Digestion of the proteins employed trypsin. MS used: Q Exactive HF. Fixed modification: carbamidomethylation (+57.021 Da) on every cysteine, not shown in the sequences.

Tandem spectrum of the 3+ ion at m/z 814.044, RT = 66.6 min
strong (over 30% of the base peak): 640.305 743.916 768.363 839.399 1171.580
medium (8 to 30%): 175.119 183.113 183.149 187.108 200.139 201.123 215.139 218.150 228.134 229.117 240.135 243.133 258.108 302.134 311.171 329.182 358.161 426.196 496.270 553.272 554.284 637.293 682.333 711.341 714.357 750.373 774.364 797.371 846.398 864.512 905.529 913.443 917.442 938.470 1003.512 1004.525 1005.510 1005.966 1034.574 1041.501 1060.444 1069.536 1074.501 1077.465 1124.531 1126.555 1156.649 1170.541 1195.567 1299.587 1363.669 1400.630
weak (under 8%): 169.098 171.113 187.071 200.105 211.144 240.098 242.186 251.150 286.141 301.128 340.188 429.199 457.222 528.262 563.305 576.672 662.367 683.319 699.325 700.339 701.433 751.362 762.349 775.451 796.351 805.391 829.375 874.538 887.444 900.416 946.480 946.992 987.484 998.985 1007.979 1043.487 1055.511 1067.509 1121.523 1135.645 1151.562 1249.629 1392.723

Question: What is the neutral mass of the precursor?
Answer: Using (m/z − 1.00728) × 3, the mass is 2439.110 Da.

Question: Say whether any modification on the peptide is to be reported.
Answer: No, nothing to report.

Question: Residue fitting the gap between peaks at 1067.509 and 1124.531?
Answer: They sit 57.022 apart, and that matches glycine (G) (residue mass 57.021).

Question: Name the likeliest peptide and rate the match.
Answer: VEEVANGFACPAAGEVAGASGSFSR
ID confidence: 99%

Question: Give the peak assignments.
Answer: 169.098 [int PA], 171.113 [int VA], 175.119 [y1+], 187.071 [int GE], 200.105 [int AAG], 201.123 [a2+], 228.134 [int VAG], 229.117 [b2+], 240.098 [int AGE-H2O], 240.135 [int PAA], 258.108 [int AGE], 286.141 [int GEV], 358.161 [b3+], 426.196 [int PAAGE], 429.199 [int EEVA], 528.262 [b5+], 553.272 [y5+], 640.305 [y6+], 682.333 [y15++], 699.325 [b7+], 711.341 [y7+], 762.349 [y16++], 768.363 [y8+], 829.375 [b8-NH3+], 839.399 [y9+], 846.398 [b8+], 900.416 [b9-NH3+], 917.442 [b9+], 938.470 [y10+], 1060.444 [b10-NH3+], 1067.509 [y11+], 1077.465 [b10+], 1124.531 [y12+], 1195.567 [y13+], 1363.669 [y15+]

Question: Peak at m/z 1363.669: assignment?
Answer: mz=1363.669; ion=y15+; description=the last 15 residues (PAAGEVAGASGSFSR), charge 1+